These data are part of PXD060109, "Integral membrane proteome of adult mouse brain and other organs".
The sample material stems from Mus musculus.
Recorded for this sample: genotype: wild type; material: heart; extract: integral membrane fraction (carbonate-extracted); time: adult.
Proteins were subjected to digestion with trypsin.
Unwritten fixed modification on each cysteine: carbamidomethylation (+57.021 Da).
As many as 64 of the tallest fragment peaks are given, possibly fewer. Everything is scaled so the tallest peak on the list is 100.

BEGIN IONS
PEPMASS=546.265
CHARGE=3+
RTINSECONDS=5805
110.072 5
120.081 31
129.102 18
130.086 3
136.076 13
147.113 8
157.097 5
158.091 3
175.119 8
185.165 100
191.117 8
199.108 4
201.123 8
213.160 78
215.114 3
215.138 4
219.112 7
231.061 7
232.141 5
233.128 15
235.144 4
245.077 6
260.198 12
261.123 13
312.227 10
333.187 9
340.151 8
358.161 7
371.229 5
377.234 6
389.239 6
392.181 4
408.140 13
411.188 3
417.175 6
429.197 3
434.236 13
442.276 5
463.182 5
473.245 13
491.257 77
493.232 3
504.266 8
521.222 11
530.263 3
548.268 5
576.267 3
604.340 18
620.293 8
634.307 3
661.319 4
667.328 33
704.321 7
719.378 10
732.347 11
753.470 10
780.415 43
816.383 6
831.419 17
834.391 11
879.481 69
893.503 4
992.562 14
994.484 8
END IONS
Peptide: FAS(fo)EIAGVDDLGTTGR (uncertain); or (fo)-FASEIAGVDDLGTTGR (outside chance)
The doubt is over which residue is modified.
Annotation (top candidate):
  175.119 y1
  232.141 y2
  333.187 y3
  434.236 y4
  491.257 y5
  604.340 y6
  834.391 y8
  219.112 b2
  463.182 b4
  576.267 b5
  704.321 b7
  158.091 y1-NH3
  215.114 y2-NH3
  473.245 y5-H2O
  816.383 y8-H2O
  191.117 a2
  548.268 a5
  340.151 int(S(fo)EI-H2O)
  358.161 int(S(fo)EI)
  429.197 int(AS(fo)EI)
  120.081 F immonium